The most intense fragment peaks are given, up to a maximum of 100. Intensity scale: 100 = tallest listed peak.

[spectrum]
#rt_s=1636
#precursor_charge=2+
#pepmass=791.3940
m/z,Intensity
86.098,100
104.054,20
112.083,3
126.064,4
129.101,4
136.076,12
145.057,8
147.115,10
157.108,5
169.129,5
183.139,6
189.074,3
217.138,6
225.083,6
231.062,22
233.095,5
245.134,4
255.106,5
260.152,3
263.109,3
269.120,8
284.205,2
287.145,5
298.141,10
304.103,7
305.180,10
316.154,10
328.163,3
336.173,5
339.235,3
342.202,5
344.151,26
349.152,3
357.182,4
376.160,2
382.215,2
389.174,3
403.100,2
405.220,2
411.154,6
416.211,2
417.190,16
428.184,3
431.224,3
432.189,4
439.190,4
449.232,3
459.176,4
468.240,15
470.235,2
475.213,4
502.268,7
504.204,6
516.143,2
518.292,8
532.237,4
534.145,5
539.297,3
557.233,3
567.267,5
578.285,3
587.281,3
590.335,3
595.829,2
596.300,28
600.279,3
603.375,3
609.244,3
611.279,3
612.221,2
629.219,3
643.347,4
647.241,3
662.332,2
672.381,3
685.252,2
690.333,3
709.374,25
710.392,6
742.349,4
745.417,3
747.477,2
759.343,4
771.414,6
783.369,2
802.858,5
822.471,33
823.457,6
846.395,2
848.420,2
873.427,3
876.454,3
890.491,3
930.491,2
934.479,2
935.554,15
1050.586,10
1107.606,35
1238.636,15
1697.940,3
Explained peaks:
imm(L/I): 86.10
imm(M): 104.05
y1-H2O: 129.10
imm(Y): 136.08
y1: 147.12
internal IM-CO: 217.14
b2: 231.06
internal IM: 245.13
y3: 305.18
a3: 316.15
internal DII: 342.20
b3: 344.15
internal LGAY: 405.22
y4: 468.24
y5: 539.30
y6-H2O: 578.29
y6: 596.30
b6-H2O: 629.22
b6: 647.24
y7: 709.37
y8: 822.47
b8: 873.43
y9: 935.55
y10: 1050.59
y11: 1107.61
y12: 1238.64
Interpretation: DDIMGDIILGAYSAK
Confidence in the match: 99%
Next best: none
Modified residues: none
Calculated mass: 1580.7756 Da
Error: -1.4 ppm
Share of listed intensity explained: 59%
Backbone bonds with an ion: 12 of 14
From protein: Uncharacterized protein LOC102655436 (LOC102655436, A0A7M7MSH4)
Organism: Apis mellifera
Observed mass: 1580.773 Da
Peptide ends: one end was not made by the enzyme
Stretches of unproven order: S13-A14

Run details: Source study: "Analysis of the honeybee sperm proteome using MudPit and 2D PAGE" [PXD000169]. In terms of species, the sample is from Apis mellifera. The peptides result from digestion with trypsin.